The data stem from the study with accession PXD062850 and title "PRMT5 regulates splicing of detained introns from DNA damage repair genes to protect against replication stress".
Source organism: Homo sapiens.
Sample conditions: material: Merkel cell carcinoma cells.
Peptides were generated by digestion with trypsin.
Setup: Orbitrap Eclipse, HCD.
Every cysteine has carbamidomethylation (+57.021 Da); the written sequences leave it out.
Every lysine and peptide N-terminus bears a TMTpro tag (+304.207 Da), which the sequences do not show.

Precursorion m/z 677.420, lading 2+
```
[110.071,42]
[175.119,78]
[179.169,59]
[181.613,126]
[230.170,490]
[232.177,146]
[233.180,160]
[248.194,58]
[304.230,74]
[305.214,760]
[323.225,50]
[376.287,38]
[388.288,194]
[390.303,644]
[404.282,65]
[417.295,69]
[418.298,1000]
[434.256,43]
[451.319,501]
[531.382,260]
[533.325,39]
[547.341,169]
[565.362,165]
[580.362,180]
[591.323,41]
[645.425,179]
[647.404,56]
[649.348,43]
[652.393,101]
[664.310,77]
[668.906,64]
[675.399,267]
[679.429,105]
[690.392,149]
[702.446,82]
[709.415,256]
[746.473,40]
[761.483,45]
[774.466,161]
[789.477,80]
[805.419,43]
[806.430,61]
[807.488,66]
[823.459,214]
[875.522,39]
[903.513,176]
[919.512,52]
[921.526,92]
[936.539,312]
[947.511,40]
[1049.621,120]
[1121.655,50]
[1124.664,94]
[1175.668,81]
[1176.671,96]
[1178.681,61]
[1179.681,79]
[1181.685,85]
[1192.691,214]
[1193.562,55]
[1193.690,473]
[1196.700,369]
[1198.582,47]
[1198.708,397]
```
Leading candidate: ILNGSNK, 0.99
Molecular formula: C47[13C]14H106N12[15N]4O17
Cleavages seen: 6 of 6
From protein: Protein sel-1 homolog 1 (SEL1L, Q9UBV2)
Residues: 193-199
Organism: Homo sapiens
Neutral mass: 1352.825 Da
Residues the ladder does not order: none
Peak assignments:
- whole tag, 305.214
- a1, 390.303
- b1, 418.298
- y1, 451.319
- b2, 531.382
- y2, 565.362
- b3, 645.425
- y3, 652.393
- precursor-17^2+, 668.906
- b4, 702.446
- y4, 709.415
- a5, 761.483
- b5, 789.477
- y5-17, 806.430
- y5, 823.459
- a6, 875.522
- b6, 903.513
- y6-17, 919.512
- y6, 936.539